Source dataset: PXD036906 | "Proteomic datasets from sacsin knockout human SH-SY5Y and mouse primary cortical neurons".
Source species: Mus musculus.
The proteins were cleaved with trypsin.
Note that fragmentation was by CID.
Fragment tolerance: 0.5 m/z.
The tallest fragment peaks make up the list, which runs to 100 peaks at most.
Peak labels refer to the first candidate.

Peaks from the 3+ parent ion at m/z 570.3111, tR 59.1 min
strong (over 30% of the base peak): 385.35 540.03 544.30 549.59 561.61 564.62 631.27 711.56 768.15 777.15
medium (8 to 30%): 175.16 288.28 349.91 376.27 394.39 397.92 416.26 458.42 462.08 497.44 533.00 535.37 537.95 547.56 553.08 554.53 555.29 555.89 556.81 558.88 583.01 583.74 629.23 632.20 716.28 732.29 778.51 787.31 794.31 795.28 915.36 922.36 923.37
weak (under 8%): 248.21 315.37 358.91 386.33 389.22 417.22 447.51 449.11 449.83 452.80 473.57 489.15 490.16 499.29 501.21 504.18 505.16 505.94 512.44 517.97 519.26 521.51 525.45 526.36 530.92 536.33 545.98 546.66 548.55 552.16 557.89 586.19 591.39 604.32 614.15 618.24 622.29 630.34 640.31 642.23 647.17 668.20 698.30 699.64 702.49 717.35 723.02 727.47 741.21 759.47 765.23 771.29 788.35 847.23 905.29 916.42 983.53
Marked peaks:
- y1, 175.16
- y2, 288.28
- b6-H2O++, 385.35
- b6++, 394.39
- y6++, 397.92
- y3, 416.26
- b7++, 458.42
- y7++, 462.08
- y8++, 497.44
- b3, 501.21
- b8++, 540.03
- y4, 544.30
- precursor-H2O+++, 564.62
- b9++, 583.74
- b4, 629.23
- b4 isotope, 630.34
- y5, 631.27
- y5 isotope, 632.20
- y11++, 640.31
- b11++, 711.56
- b5, 716.28
- b12++, 768.15
- b6, 787.31
- b6 isotope, 788.35
- y6, 794.31
- y6 isotope, 795.28
- b7, 915.36
- b7 isotope, 916.42
- y7, 922.36
- y7 isotope, 923.37
Matches:
1. [TMT6plex]-LSAQSAQYSQQLR - very high
Explained intensity: 55%; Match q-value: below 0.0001; Protein: F-BAR and double SH3 domains protein 1 (Fchsd1, Q6PFY1)